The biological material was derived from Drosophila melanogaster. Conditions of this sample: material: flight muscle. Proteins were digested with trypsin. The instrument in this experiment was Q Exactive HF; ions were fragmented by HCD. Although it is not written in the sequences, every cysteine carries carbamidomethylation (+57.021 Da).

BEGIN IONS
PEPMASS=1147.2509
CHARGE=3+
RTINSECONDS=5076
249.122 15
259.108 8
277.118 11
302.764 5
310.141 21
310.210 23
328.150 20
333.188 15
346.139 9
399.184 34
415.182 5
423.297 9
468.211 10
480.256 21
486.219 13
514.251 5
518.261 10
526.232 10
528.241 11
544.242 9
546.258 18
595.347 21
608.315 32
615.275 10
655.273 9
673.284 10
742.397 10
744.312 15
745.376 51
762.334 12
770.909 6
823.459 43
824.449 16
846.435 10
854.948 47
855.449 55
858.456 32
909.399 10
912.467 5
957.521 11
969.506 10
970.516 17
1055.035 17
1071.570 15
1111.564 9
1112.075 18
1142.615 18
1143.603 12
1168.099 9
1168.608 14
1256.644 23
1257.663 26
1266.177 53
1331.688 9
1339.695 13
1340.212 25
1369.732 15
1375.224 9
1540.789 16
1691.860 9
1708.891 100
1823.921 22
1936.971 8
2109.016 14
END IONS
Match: EFSPTEAFPVLLGDIDPAGNLNANVIHQFSAR - 99%
Modified residues: none
Molecular formula: C155H235N41O48
Monoisotopic mass: 3438.7208 Da
Intensity explained: 82%
Backbone bonds with an ion: 22 of 31
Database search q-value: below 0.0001
Protein: Mitochondrial import receptor subunit TOM40 homolog 1 (Tom40, Q9U4L6)
Taxon: Drosophila melanogaster
Precursor neutral mass: 3438.731 Da
Annotation:
249.122	a2
259.108	b2-H2O
277.118	b2
310.141	PTE-H2O internal
310.210	PVL internal
328.150	PTE internal
333.188	y3
346.139	b3-H2O
399.184	PTEA internal
415.182	SPTE internal
423.297	PVLL internal
480.256	y4
544.242	b5-H2O
546.258	PTEAF internal
595.347	PVLLGD internal
608.315	y5
673.284	b6-H2O
742.397	y13^2
744.312	b7-H2O
745.376	y6
762.334	b7
770.909	y14^2
846.435	y16-NH3^2
854.948	y16^2
855.449	y16^2 iso1
858.456	y7
909.399	b8
912.467	y17^2
957.521	y8
1055.035	y20^2
1071.570	y9
1111.564	y21^2
1112.075	y21^2 iso1
1142.615	y10
1168.099	y22^2
1168.608	y22^2 iso1
1256.644	y11
1257.663	y24-NH3^2
1266.177	y24^2
1331.688	b12
1339.695	y25^2
1369.732	y12
1375.224	y26^2
1540.789	y14
1691.860	y16-NH3
1708.891	y16
1823.921	y17
1936.971	y18
2109.016	y20